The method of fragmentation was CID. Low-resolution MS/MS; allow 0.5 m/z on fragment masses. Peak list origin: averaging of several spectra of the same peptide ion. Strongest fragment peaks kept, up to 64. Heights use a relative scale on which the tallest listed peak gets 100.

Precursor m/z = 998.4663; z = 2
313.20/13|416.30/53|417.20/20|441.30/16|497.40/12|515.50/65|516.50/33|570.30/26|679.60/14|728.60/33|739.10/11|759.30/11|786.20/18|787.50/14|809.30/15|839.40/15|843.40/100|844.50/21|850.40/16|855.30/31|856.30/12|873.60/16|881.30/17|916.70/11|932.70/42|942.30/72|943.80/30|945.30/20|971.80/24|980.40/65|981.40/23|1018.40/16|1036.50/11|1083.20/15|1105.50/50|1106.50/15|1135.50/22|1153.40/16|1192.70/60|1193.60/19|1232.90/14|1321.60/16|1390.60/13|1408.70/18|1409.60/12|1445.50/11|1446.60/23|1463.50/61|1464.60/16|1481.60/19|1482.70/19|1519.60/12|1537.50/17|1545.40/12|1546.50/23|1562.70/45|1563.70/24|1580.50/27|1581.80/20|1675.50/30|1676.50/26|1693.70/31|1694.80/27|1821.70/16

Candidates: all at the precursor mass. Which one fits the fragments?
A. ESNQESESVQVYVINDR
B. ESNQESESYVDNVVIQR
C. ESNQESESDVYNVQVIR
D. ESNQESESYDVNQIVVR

B = ESNQESESYVDNVVIQR.

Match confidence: 99%
Fragment assignments: 313.20 [b3-H2O]; 416.30 [y3]; 417.20 [y3 13C]; 441.30 [b4-H2O]; 497.40 [y4-H2O]; 515.50 [y4]; 570.30 [b5-H2O]; 728.60 [y6]; 786.20 [b7-H2O]; 843.40 [y7]; 844.50 [y7 13C]; 942.30 [y8]; 1105.50 [y9]; 1106.50 [y9 13C]; 1135.50 [b10-H2O]; 1153.40 [b10]; 1192.70 [y10]; 1193.60 [y10 13C]; 1321.60 [y11]; 1390.60 [y12-H2O]; 1408.70 [y12]; 1409.60 [y12 13C]; 1463.50 [b13-H2O]; 1464.60 [b13-H2O 13C]; 1481.60 [b13]; 1482.70 [b13 13C]; 1519.60 [y13-H2O]; 1537.50 [y13]; 1562.70 [b14-H2O]; 1563.70 [b14-H2O 13C]; 1580.50 [b14]; 1693.70 [b15]; 1694.80 [b15 13C]; 1821.70 [b16]